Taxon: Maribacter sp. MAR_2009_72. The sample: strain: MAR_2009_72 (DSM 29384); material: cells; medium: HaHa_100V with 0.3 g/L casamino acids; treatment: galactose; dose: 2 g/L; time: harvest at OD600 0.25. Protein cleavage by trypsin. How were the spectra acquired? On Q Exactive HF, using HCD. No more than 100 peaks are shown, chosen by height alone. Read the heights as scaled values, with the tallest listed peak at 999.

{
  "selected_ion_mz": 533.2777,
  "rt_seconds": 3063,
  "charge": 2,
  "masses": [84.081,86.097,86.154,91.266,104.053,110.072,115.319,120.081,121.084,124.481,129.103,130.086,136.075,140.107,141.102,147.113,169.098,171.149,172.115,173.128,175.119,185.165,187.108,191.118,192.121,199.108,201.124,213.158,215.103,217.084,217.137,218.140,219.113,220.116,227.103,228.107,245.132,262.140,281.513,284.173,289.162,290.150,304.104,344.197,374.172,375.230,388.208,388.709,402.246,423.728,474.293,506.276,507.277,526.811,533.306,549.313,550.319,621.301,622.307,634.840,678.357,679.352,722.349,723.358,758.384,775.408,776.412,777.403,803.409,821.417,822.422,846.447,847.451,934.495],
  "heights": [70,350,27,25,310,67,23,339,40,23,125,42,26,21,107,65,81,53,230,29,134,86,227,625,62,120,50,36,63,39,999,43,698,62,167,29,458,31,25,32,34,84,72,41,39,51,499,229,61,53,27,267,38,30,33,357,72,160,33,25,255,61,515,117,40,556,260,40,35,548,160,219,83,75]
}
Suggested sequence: MLVTDMSLR (prob. 99%)
PTMs: none; Elemental formula: C44H80N12O14S2; Calculated mass: 1064.5358 Da; Error: +4.7 ppm; Bond coverage: 7 of 8; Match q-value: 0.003; From protein: Catalase-peroxidase (katG, A0ABY0UX98); Cleavage: one end was not made by the enzyme; Order taken from the database: S7-L8
Assignments: 217.137: a2; 821.417: y7; 722.349: y6; 245.132: b2; 86.097: L/I immonium; 104.053: M immonium; 506.276: y4; 621.301: y5; 822.422: y7 iso1; 175.119: y1; 723.358: y6 iso1; 934.495: y8; 375.230: y3; 218.140: a2 iso1; 344.197: b3; 507.277: y4 iso1; 803.409: y7-18; 622.307: y5 iso1
Another precursor seems to contribute: AFAPEFLNR, charge 2, m/z 532.78; its peaks: 219.113: b2; 289.162: y2; 290.150: b3; 402.246: y3; 549.313: y4; 678.357: y5; 775.408: y6; 846.447: y7